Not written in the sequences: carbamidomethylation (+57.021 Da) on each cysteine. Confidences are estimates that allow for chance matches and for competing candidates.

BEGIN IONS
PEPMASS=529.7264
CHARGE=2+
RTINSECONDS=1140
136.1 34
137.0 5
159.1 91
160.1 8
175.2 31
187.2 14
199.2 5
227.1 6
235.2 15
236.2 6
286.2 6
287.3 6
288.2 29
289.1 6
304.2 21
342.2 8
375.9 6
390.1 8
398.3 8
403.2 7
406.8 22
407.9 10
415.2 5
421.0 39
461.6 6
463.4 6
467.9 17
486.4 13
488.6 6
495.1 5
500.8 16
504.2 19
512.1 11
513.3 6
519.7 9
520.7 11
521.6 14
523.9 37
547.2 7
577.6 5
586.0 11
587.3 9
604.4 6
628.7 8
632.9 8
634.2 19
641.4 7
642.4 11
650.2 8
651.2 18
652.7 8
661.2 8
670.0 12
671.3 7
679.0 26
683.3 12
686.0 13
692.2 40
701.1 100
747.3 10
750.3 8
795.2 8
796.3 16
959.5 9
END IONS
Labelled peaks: y1 +R = 175.2; y2 +L = 288.2; y3 +D = 403.2; y4 +T = 504.2; y5 +M[Oxidation] = 651.2; y5-NH3 = 634.2; y6-H2O = 796.3; b2-H2O = 227.1; b3-H2O = 390.1; precursor-H2O²⁺ = 520.7; Y immonium = 136.1
Call: EDYM[Oxidation]TDLR
Confidence: 0.99
Modifications: oxidation on M4
Formula: C43H67N11O18S
Calculated mass: 1057.4386 Da
Precursor error: -0.4 ppm
Share of listed intensity explained: 20%
Bonds covered: 5 of 7
Precursor neutral mass: 1057.438 Da

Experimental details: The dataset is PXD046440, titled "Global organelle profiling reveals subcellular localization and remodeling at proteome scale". Species listed for the study: Homo sapiens and Human coronavirus OC43. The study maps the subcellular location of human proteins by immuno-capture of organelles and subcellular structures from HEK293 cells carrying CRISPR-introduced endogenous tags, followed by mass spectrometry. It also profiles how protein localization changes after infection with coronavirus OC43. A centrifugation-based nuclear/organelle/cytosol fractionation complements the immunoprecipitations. Experimental condition: strain: HEK293; material: cells. The peptides come from proteins digested with trypsin. The fragmentation method was HCD, and the measurements were made on Orbitrap Fusion Lumos. Fragment tolerance: 0.5 m/z.